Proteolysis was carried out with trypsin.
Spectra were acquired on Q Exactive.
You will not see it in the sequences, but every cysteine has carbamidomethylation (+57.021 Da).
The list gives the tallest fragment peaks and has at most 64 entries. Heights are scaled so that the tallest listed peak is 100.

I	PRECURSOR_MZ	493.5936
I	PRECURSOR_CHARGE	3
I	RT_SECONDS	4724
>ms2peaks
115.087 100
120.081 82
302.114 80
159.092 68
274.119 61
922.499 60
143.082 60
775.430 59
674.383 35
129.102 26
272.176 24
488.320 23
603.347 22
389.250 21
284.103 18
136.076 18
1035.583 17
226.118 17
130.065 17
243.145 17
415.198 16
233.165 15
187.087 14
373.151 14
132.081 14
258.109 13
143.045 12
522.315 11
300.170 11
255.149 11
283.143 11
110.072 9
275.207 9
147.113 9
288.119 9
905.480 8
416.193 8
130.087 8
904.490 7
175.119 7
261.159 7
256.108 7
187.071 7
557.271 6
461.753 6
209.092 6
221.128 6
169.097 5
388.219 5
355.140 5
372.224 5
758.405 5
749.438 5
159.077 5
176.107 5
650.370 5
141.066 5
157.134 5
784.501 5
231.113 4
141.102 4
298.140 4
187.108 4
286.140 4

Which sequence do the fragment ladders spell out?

Neutral precursor mass: 1477.759 Da, from m/z 493.5936 at charge 3+.

y ions read from the C-terminal end; the starting point is water plus a proton (19.018):
y1 147.113: +128.095 = K
y2 275.207: +128.094 = K
y3 389.250: +114.043 = N
y4 488.320: +99.070 = V
y5 603.347: +115.027 = D
y6 674.383: +71.036 = A
y7 775.430: +101.047 = T
y8 922.499: +147.069 = F
y9 1035.583: +113.084 = L/I
Gap between the last y ion and the whole peptide (MH+): 443.18 = an open gap

b fragments, read from the N-terminus, starting with one proton (1.007):
b2 143.082: +142.075 = tentatively A + A
b3 258.109: +115.027 = D
b5 557.271: +299.162 = possibly L/I + W

From b 258.109, y 1035.583 and the neutral mass: 186.08 = W

Partial sequence: [142.075]DWLFTADVNKK. I and L are not distinguished.

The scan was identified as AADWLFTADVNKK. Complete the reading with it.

The gap of 142.075 is AA, calculated 142.074.
Its calculated mass is 1477.757 Da, and the precursor gives 1477.759.

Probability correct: 99%
Ion assignments: 147.113 y1; 275.207 y2; 389.250 y3; 488.320 y4; 603.347 y5; 674.383 y6; 775.430 y7; 388.219 y7++; 922.499 y8; 461.753 y8++; 1035.583 y9; 143.082 b2; 258.109 b3; 557.271 b5; 129.102 y1-H2O; 130.087 y1-NH3; 372.224 y3-NH3; 758.405 y7-NH3; 904.490 y8-H2O; 905.480 y8-NH3; 115.087 a2; 159.077 int. AD-CO; 187.071 int. AD; 233.165 int. LF-CO; 243.145 int. NK; 261.159 int. LF; 272.176 int. WL-CO; 274.119 int. DW-CO; 286.140 int. ADV; 288.119 int. TAD; 300.170 int. WL; 302.114 int. DW; 373.151 int. ADW; 415.198 int. DWL; 120.081 Imm-F; 159.092 Imm-W